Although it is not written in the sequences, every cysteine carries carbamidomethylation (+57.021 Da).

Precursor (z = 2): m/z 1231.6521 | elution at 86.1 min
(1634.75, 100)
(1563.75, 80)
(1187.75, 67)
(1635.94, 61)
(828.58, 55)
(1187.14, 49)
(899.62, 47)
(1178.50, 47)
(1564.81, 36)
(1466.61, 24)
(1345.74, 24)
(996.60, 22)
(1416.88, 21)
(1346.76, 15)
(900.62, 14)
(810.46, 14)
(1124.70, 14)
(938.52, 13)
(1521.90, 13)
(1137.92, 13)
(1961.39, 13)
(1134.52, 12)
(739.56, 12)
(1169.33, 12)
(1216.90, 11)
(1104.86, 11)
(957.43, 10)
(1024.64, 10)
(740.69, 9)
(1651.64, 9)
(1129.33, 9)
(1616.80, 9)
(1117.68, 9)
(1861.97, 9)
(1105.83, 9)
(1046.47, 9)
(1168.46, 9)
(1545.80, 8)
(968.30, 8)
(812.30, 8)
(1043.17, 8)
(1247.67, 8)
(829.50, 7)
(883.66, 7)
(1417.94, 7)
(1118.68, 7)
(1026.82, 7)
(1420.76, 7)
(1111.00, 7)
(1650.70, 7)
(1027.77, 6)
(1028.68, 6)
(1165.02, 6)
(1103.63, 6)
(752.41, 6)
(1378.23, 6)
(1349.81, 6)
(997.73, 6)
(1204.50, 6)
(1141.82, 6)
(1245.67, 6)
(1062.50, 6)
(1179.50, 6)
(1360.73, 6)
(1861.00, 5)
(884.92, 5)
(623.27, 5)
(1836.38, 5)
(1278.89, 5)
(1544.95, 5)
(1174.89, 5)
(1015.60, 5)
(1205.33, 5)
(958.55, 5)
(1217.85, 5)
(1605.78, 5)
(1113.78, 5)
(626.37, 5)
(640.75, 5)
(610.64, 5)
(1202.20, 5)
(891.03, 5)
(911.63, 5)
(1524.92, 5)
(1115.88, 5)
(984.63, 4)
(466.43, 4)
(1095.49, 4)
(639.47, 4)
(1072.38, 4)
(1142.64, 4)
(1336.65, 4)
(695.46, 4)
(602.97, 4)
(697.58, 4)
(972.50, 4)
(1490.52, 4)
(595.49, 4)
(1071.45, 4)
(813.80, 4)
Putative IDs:
#1 ITSKPVADALGYEAFAPESVLNVA (confidence 0.99)
Molecular formula: C112H176N26O36; Bonds covered: 14 of 23; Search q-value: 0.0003
Fragment ions:
ion	m/z
b6	626.37
b7	697.58
y8-18	810.46
b8	812.30
y8	828.58
y8 isotope	829.50
b9	883.66
y9	899.62
y9 isotope	900.62
b10	996.60
b10 isotope	997.73
y10	1046.47
y11	1117.68
y11 isotope	1118.68
y22^2	1124.70
b22^2	1137.92
b23^2	1187.14
b12	1216.90
b12 isotope	1217.85
b13	1345.74
b13 isotope	1346.76
b14	1416.88
b14 isotope	1417.94
y14	1466.61
b15-18	1545.80
b15	1563.75
b15 isotope	1564.81
b16-18	1616.80
b16	1634.75
b16 isotope	1635.94
b18	1861.00

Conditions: Conditions of this sample: material: root nodule bacteroids. Digest: trypsin. Instrument: LTQ Orbitrap; fragmentation: CID. Low-resolution MS/MS; allow 0.5 m/z on fragment masses.